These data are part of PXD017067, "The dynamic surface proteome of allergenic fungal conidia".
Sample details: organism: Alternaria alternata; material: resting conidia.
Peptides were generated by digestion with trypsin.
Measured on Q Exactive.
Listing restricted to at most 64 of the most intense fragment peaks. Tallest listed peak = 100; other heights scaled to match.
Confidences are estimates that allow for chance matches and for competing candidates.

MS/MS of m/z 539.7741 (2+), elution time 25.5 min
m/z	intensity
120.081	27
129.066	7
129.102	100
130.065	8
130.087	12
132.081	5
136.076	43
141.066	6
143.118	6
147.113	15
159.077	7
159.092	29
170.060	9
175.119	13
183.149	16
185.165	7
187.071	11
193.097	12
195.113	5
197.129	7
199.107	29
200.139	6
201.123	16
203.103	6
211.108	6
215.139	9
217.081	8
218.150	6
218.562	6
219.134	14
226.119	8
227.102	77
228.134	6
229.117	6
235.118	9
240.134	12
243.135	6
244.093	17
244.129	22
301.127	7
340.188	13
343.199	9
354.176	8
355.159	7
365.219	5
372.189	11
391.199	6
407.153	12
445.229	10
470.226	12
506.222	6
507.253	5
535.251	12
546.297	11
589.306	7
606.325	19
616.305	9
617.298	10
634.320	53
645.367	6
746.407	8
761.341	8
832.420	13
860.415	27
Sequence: KDQYVPEIS (0.98)
Modified residues: none
Chemical formula: C48H75N11O17
Monoisotopic mass: 1077.5342 Da
Matched intensity: 43%
Cleavages seen: 5 of 8
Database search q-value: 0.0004
Specificity: one end was not made by the enzyme
Residues the ladder does not order: K1-D2, P6-E7, I8-S9
Peaks accounted for:
120.081	27	?
129.066	7	?
129.102	100	?
130.065	8	?
130.087	12	?
132.081	5	?
136.076	43	Imm-Y
141.066	6	?
143.118	6	?
147.113	15	?
159.077	7	?
159.092	29	?
170.060	9	?
175.119	13	?
183.149	16	?
185.165	7	?
187.071	11	?
193.097	12	?
195.113	5	?
197.129	7	?
199.107	29	?
200.139	6	?
201.123	16	y2-H2O
203.103	6	?
211.108	6	?
215.139	9	?
217.081	8	?
218.150	6	?
218.562	6	?
219.134	14	y2
226.119	8	b2-H2O
227.102	77	b2-NH3
228.134	6	?
229.117	6	?
235.118	9	?
240.134	12	?
243.135	6	?
244.093	17	?
244.129	22	b2
301.127	7	?
340.188	13	internal-PEI
343.199	9	?
354.176	8	b3-H2O
355.159	7	b3-NH3
365.219	5	?
372.189	11	b3
391.199	6	internal-QYV
407.153	12	?
445.229	10	y4
470.226	12	?
506.222	6	internal-DQYV
507.253	5	a4
535.251	12	b4
546.297	11	?
589.306	7	?
606.325	19	a5
616.305	9	b5-H2O
617.298	10	b5-NH3
634.320	53	b5
645.367	6	?
746.407	8	?
761.341	8	?
832.420	13	a7
860.415	27	b7